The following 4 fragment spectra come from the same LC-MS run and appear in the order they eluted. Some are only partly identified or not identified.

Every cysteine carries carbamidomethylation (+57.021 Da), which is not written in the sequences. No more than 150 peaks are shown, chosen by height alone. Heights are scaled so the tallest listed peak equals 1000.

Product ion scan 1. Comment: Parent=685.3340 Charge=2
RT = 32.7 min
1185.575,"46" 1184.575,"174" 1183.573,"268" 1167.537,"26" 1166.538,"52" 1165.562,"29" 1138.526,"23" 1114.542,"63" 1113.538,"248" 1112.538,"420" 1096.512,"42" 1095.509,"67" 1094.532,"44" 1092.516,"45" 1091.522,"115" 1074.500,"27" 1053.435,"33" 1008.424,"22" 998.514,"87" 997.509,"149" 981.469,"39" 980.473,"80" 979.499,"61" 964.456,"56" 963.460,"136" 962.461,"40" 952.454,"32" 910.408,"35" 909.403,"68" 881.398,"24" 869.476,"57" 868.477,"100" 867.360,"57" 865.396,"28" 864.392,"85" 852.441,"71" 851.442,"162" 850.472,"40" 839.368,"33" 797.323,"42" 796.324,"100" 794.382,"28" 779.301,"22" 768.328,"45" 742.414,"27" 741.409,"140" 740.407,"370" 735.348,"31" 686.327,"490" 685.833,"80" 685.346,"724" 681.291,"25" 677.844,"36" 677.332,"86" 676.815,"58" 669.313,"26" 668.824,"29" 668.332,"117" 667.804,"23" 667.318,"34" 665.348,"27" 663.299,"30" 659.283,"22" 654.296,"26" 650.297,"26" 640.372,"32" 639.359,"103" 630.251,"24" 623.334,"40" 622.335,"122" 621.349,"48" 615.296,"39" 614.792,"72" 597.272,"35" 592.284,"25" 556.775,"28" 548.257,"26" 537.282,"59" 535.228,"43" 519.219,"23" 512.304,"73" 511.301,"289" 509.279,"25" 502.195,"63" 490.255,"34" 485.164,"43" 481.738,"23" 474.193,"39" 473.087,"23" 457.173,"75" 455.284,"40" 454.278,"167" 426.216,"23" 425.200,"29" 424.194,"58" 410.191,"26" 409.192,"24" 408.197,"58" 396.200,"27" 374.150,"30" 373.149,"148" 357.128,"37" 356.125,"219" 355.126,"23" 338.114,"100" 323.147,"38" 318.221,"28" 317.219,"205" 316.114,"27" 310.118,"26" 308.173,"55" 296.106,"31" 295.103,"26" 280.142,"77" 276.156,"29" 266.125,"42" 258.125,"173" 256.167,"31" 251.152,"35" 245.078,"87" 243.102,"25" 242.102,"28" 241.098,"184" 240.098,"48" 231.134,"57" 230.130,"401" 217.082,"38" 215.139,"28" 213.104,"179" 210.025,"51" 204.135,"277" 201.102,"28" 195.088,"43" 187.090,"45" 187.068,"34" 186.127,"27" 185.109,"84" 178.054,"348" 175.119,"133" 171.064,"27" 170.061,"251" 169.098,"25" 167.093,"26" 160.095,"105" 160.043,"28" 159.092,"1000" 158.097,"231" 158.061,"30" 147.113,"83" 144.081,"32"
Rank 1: not identified

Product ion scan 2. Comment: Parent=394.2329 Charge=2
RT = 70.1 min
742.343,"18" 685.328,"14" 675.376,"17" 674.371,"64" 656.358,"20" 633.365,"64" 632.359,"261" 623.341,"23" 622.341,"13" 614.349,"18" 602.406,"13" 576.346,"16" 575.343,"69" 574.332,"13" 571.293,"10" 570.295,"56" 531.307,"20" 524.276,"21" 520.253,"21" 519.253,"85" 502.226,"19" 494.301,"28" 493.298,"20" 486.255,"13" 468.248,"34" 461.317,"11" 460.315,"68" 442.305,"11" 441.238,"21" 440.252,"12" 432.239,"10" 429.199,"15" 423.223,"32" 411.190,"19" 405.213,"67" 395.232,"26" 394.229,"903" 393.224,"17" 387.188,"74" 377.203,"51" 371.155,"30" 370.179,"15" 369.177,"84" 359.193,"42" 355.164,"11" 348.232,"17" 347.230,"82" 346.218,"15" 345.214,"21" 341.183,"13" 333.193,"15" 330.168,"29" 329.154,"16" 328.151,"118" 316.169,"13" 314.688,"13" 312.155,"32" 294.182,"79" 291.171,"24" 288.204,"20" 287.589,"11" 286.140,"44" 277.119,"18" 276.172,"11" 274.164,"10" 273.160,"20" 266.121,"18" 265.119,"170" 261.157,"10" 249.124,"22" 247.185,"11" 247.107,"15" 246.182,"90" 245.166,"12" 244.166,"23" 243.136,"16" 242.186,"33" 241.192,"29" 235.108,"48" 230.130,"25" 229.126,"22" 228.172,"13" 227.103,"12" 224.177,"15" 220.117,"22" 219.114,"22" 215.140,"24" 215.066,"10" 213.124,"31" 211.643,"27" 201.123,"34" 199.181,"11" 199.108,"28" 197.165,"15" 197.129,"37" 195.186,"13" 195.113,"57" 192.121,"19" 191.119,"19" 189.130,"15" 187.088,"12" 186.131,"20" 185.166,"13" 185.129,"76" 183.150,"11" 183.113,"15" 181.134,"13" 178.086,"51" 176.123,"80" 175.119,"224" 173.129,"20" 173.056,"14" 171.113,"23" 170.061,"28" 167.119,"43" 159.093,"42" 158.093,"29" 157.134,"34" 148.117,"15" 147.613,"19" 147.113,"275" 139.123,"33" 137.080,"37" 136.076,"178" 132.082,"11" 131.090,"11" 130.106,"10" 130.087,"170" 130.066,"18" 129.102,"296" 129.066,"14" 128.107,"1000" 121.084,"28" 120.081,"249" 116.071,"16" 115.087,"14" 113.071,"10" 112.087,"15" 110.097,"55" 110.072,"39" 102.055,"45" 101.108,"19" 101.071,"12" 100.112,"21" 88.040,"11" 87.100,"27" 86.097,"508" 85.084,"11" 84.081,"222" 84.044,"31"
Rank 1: [+42.0106]-LGDLTVK - 85%
Matched intensity: 49%; Bonds covered: 6 of 6; From protein: Proteasome subunit alpha type (732922, Q1HQ44); Residues: 182-188
Ions assigned: 84.081 -> imm K-NH3 | 85.084 -> imm K-NH3 isotope | 86.097 -> imm L/I | 87.100 -> imm L/I isotope | 88.040 -> imm D | 101.108 -> imm K | 128.107 -> a_1+ | 129.102 -> y_1-H2O+ | 130.087 -> y_1-NH3+ | 130.106 -> y_1-H2O+ isotope | 131.090 -> y_1-NH3+ isotope | 147.113 -> y_1+ | 148.117 -> y_1+ isotope | 173.056 -> int GD | 173.129 -> int TV-CO | 183.113 -> int TV-H2O | 185.129 -> a_2+ | 186.131 -> a_2+ isotope | 195.113 -> b_2-H2O+ | 197.129 -> int LT-H2O | 201.123 -> int TV | 213.124 -> b_2+ | 215.140 -> int LT | 228.172 -> y_2-H2O+ | 246.182 -> y_2+ | 247.185 -> y_2+ isotope | 286.140 -> int GDL | 312.155 -> int DLT-H2O | 328.151 -> b_3+ | 329.154 -> b_3+ isotope | 330.168 -> int DLT | 347.230 -> y_3+ | 348.232 -> y_3+ isotope | 387.188 -> int GDLT | 423.223 -> b_4-H2O+ | 441.238 -> b_4+ | 442.305 -> y_4-H2O+ | 460.315 -> y_4+ | 461.317 -> y_4+ isotope | 524.276 -> b_5-H2O+ | 575.343 -> y_5+ | 576.346 -> y_5+ isotope | 614.349 -> y_6-H2O+ | 623.341 -> b_6-H2O+ | 632.359 -> y_6+ | 633.365 -> y_6+ isotope

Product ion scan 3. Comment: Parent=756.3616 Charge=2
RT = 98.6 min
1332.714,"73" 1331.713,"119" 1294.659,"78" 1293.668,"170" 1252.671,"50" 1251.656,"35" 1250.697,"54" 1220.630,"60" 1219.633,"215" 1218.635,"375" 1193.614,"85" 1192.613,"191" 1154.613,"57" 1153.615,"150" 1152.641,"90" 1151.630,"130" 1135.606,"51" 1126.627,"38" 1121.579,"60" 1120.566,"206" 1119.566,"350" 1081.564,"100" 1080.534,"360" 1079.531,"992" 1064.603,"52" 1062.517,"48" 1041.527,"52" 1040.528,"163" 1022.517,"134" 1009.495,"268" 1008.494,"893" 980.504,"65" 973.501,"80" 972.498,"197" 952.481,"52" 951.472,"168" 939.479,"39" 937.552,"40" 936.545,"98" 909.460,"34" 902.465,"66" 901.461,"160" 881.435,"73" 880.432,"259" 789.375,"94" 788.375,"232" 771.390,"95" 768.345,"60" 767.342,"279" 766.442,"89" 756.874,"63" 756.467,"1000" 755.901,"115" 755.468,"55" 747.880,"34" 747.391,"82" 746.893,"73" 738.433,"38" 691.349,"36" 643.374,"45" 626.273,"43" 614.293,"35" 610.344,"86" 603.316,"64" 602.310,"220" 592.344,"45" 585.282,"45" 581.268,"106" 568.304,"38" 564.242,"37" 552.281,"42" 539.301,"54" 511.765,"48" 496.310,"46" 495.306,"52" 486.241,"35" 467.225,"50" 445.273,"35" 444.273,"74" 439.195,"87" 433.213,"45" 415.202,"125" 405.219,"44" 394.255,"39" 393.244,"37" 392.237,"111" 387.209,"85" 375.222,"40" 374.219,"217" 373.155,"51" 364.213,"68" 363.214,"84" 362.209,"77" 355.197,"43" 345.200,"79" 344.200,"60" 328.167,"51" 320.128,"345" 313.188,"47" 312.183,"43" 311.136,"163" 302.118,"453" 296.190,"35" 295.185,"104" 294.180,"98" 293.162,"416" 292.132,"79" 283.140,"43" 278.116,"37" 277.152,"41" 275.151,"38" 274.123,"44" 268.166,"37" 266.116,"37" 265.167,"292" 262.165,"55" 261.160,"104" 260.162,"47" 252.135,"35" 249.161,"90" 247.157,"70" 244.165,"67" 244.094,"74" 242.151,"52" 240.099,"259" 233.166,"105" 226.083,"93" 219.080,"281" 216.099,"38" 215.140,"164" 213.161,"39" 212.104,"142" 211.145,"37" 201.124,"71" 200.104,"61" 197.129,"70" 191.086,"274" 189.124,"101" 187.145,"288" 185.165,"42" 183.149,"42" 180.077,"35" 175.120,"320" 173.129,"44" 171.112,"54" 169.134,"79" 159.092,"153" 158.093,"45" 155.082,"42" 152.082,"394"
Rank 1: SMTIAGALWNYER - 90%
Matched intensity: 34%; Bonds covered: 9 of 12
Ions assigned: 158.093 -> y_1-NH3+ | 159.092 -> imm W | 175.120 -> y_1+ | 191.086 -> a_2+ | 200.104 -> int AGA | 219.080 -> b_2+ | 242.151 -> int IAG | 292.132 -> a_3+ | 302.118 -> b_3-H2O+ | 313.188 -> int IAGA | 320.128 -> b_3+ | 405.219 -> a_4+ | 415.202 -> b_4-H2O+ | 433.213 -> b_4+ | 467.225 -> y_3+ | 486.241 -> b_5-H2O+ | 564.242 -> y_4-NH3+ | 581.268 -> y_4+ | 614.293 -> b_7-H2O+ | 880.432 -> y_6+ | 881.435 -> y_6+ isotope | 951.472 -> y_7+ | 952.481 -> y_7+ isotope | 1008.494 -> y_8+ | 1009.495 -> y_8+ isotope | 1079.531 -> y_9+ | 1080.534 -> y_9+ isotope | 1192.613 -> y_10+ | 1193.614 -> y_10+ isotope | 1293.668 -> y_11+

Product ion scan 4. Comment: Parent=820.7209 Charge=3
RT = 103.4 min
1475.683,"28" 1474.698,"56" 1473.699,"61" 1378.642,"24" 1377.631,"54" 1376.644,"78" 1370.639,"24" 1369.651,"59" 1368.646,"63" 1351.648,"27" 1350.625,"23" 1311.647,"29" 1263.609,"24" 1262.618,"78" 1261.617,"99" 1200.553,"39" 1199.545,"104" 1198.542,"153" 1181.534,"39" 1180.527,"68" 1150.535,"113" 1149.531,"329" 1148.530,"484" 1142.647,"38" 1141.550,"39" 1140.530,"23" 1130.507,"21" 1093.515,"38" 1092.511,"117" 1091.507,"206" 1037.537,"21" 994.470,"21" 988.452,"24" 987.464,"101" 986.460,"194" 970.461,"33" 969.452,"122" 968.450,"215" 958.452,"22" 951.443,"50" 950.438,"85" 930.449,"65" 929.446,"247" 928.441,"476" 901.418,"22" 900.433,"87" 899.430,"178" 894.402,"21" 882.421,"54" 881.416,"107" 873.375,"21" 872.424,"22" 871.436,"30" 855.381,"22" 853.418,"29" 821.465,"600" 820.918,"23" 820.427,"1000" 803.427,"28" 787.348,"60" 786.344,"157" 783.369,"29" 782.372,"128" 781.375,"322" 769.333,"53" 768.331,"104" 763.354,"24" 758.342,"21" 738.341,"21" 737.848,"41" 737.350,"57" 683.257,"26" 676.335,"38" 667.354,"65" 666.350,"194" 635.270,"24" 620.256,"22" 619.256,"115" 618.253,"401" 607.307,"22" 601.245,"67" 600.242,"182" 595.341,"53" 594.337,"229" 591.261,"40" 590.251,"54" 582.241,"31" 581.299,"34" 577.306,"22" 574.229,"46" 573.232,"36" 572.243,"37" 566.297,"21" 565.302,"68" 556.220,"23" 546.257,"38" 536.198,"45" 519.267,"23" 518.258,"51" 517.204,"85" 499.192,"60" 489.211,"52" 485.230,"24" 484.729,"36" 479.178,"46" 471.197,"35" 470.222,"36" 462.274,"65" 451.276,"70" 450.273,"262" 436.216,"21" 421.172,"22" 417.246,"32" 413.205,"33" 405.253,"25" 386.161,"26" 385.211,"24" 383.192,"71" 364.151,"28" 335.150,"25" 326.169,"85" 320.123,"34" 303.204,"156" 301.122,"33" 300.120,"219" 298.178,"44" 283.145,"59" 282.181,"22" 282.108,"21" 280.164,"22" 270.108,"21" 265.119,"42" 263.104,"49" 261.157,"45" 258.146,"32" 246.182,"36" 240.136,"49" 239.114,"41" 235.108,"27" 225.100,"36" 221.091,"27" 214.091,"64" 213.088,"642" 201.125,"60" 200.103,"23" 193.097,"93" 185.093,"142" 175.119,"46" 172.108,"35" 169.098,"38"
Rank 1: EYSHTPALSPDLGYFDTDFGVK picked at isotope +1 - 99%
Matched intensity: 69%; Bonds covered: 16 of 21; From protein: CN hydrolase domain-containing protein (A0A8R2AS38); Residues: 167-188
Ions assigned: 169.098 -> int PA | 185.093 -> int SP | 193.097 -> int GY-CO | 201.125 -> int LS | 213.088 -> int PD | 214.091 -> int PD isotope | 221.091 -> int GY | 225.100 -> int SH | 235.108 -> int FD-CO | 239.114 -> int HT | 246.182 -> y_2+ | 263.104 -> int FD | 265.119 -> a_2+ | 280.164 -> int LSP-H2O | 282.108 -> int SPD-H2O | 282.181 -> int PAL | 298.178 -> int LSP | 300.120 -> int SPD | 301.122 -> int SPD isotope | 303.204 -> y_3+ | 320.123 -> int DFG | 364.151 -> int FDT | 383.192 -> int PDLG | 413.205 -> int LSPD | 421.172 -> int TDFG | 450.273 -> y_4+ | 451.276 -> y_4+ isotope | 479.178 -> int FDTD | 484.729 -> b_9-H2O++ | 485.230 -> b_9-H2O++ isotope | 489.211 -> a_4+ | 499.192 -> b_4-H2O+ | 517.204 -> b_4+ | 546.257 -> y_9++ | 565.302 -> y_5+ | 581.299 -> int PALSPD | 600.242 -> b_5-H2O+ | 601.245 -> b_5-H2O+ isotope | 618.253 -> b_5+ | 619.256 -> b_5+ isotope | 620.256 -> b_5+ 2nd isotope | 666.350 -> y_6+ | 667.354 -> y_6+ isotope | 737.350 -> y_13++ | 737.848 -> y_13++ isotope | 768.331 -> b_7-H2O+ | 769.333 -> b_7-H2O+ isotope | 781.375 -> y_7+ | 782.372 -> y_7+ isotope | 783.369 -> y_7+ 2nd isotope | 786.344 -> b_7+ | 787.348 -> b_7+ isotope | 871.436 -> a_8+ | 881.416 -> b_8-H2O+ | 882.421 -> b_8-H2O+ isotope | 899.430 -> b_8+ | 900.433 -> b_8+ isotope | 928.441 -> y_8+ | 929.446 -> y_8+ isotope | 930.449 -> y_8+ 2nd isotope | 968.450 -> b_9-H2O+ | 969.452 -> b_9-H2O+ isotope | 970.461 -> b_9-H2O+ 2nd isotope | 986.460 -> b_9+ | 987.464 -> b_9+ isotope | 1091.507 -> y_9+ | 1092.511 -> y_9+ isotope | 1093.515 -> y_9+ 2nd isotope | 1148.530 -> y_10+ | 1149.531 -> y_10+ isotope | 1150.535 -> y_10+ 2nd isotope | 1180.527 -> b_11-H2O+ | 1181.534 -> b_11-H2O+ isotope | 1198.542 -> b_11+ | 1199.545 -> b_11+ isotope | 1200.553 -> b_11+ 2nd isotope | 1261.617 -> y_11+ | 1262.618 -> y_11+ isotope | 1350.625 -> b_13-H2O+ | 1368.646 -> b_13+ | 1369.651 -> b_13+ isotope | 1376.644 -> y_12+ | 1473.699 -> y_13+ | 1474.698 -> y_13+ isotope

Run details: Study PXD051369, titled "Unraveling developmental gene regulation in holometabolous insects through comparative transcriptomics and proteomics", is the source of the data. Species: Bombyx mori. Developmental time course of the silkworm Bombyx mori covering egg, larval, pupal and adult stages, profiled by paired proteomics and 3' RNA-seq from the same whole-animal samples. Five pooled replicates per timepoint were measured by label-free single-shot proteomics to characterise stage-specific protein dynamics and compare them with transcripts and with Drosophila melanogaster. Recorded for this sample: material: whole animal; time: pupa, day 3 post-pupation; stage: pupa. Cleavage enzyme: trypsin. Acquisition: HCD on Orbitrap Exploris 480.